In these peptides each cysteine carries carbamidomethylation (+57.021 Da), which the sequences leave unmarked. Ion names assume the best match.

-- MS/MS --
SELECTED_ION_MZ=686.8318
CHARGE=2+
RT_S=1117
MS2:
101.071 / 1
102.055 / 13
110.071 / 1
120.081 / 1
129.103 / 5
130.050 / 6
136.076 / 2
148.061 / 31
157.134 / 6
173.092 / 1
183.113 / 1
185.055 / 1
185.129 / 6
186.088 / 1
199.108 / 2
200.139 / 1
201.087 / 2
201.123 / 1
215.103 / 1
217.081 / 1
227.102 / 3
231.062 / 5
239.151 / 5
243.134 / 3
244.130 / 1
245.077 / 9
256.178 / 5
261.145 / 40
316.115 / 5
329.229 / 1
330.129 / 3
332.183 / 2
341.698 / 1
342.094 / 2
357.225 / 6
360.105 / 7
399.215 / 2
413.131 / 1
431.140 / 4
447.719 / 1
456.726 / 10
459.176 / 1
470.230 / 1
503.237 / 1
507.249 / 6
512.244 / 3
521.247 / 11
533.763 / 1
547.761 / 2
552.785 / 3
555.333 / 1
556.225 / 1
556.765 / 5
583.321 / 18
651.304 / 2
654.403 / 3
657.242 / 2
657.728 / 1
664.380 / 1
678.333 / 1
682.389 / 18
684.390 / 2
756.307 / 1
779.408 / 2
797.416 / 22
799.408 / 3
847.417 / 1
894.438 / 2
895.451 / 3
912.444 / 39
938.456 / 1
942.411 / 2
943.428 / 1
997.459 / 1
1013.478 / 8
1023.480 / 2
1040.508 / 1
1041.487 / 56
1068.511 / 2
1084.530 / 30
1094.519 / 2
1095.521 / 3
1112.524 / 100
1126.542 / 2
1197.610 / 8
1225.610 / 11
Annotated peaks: y1 (148.06), y2 (261.15), y3 (332.18), b2 (256.18), b3 (357.23), b5 (583.32), b6 (682.39), b6^2 (341.70), b7 (797.42), b7^2 (399.22), b8 (912.44), b8^2 (456.73), b9 (1041.49), b9^2 (521.25), b10 (1112.52), b10^2 (556.77), b11 (1225.61), y1-H2O (130.05), y2-H2O (243.13), b2-NH3 (239.15), b6-H2O (664.38), b7-H2O (779.41), b8-H2O (894.44), b8-H2O^2 (447.72), b9-H2O (1023.48), b9-H2O^2 (512.24), b10-H2O (1094.52), b10-H2O^2 (547.76), a3 (329.23), a10 (1084.53), a11 (1197.61), int. AL-CO (157.13), int. EA-CO (173.09), int. AL (185.13), int. TP (199.11), int. EA (201.09), int. VD (215.10), int. DE-CO (217.08), int. PE (227.10), int. DD (231.06), int. DE (245.08), int. DEA (316.12), int. VDD (330.13), int. DDE-H2O (342.09), int. DDE (360.11), int. DDEA (431.14), int. EVDD (459.18), int. PEVDD (556.23), imm. E (102.06), b10-H2O iso1 (1095.52)
Proposed peptides: {"VRTPEVDDEALE": "confident, 99%"}
Formula: C57H93N15O24; Intensity explained: 88%; Backbone bonds with an ion: 9 of 11; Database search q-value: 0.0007; Species: Bos taurus; Precursor neutral mass: 1371.649 Da; Stretches of unproven order: V1-R2, P4-E5

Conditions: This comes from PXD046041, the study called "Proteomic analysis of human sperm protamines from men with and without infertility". Sample source (organism): Homo sapiens. Recorded for this sample: material: sperm; extract: acid-extracted protamines, gel bands of protamine 1 and 2. Digestion: chymotrypsin. The instrument used was Orbitrap Fusion Lumos.